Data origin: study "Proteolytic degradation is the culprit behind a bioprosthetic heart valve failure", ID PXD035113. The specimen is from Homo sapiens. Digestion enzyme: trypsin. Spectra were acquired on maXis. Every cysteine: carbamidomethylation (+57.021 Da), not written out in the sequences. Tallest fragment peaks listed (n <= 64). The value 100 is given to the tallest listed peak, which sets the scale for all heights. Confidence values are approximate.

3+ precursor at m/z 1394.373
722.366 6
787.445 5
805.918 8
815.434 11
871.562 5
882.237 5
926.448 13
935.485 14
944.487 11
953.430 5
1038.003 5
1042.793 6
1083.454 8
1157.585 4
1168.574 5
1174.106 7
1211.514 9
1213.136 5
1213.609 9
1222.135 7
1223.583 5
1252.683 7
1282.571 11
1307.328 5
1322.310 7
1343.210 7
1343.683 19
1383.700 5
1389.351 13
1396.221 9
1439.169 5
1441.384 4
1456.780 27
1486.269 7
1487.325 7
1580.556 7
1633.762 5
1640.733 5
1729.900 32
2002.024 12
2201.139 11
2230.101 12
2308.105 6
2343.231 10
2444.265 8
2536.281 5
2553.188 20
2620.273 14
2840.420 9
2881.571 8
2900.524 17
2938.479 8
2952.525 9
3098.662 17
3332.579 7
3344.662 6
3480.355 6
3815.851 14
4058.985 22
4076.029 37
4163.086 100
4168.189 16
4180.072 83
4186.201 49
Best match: FDPAKLDQIESVITATSANTQLVLETLAQMDDLQDFLS [90%]
Modifications: none; Theoretical neutral mass: 4180.0773 Da; Intensity explained: 39%; Bonds covered: 16 of 37; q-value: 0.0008; Protein match: Inter-alpha-trypsin inhibitor heavy chain H2 (ITIH2, P19823); Position in protein: 533-570; Species: Homo sapiens; Cleavage: one end was not made by the enzyme; Order not shown by the fragments: F1-E10, S11-V12, T14-A15, S17-A18, T20-V23, L24-E25, T26-L27, M30-D31, L33-D35, F36-L37
What each peak is: y(6) at 722.366, b(15)-H2O^2 at 805.918, b(18)-H2O^2 at 935.485, b(18)^2 at 944.487, y(9) at 1083.454, b(10) at 1157.585, y(10) at 1211.514, b(23)-H2O^2 at 1213.136, b(23)-NH3^2 at 1213.609, b(23)^2 at 1222.135, y(11) at 1282.571, b(25)^2 at 1343.210, b(12) at 1343.683, b(13) at 1456.780, b(16) at 1729.900, b(19) at 2002.024, y(23) at 2553.188, b(27)-H2O at 2881.571, b(28)-H2O at 2952.525, b(29) at 3098.662, b(31) at 3344.662, b(35) at 3815.851, b(37)-NH3 at 4058.985, b(37) at 4076.029